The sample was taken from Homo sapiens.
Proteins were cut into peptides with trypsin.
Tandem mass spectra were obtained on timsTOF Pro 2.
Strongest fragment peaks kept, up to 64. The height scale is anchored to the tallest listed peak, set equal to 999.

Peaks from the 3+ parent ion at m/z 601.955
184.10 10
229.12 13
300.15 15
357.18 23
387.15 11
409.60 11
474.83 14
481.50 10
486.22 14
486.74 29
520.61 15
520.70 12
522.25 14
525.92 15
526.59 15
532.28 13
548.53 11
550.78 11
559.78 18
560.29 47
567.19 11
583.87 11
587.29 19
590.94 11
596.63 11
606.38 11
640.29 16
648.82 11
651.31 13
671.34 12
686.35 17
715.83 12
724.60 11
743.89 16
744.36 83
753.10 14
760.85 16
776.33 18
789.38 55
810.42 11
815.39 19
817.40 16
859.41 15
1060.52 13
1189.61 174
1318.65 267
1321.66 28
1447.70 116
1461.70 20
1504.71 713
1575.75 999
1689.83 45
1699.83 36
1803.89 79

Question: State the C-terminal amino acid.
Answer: Residue: arginine (R).

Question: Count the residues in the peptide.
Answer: Length: 17 residues.

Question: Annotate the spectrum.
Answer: {"229.12": "b2", "300.15": "b3", "357.18": "b4", "387.15": "internal AGEE", "486.22": "b5", "522.25": "b10-NH3^2", "550.78": "y10-H2O^2", "559.78": "y10^2", "651.31": "y12-NH3^2", "715.83": "y13-NH3^2", "744.36": "y7", "815.39": "y8", "1060.52": "b10", "1189.61": "y11", "1318.65": "y12", "1447.70": "y13", "1504.71": "y14", "1575.75": "y15"}

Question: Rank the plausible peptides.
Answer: DLAGEEAFRAPNTDAAR
Confidence in the match: 99%

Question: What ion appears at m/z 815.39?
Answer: m/z 815.39: y8, the last 8 residues (APNTDAAR), charge 1+.

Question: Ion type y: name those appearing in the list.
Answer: y7, y8, y10, y11, y12, y13, y14 and y15.

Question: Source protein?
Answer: Zinc finger protein 185 (ZNF185, O15231), residues 324 to 340.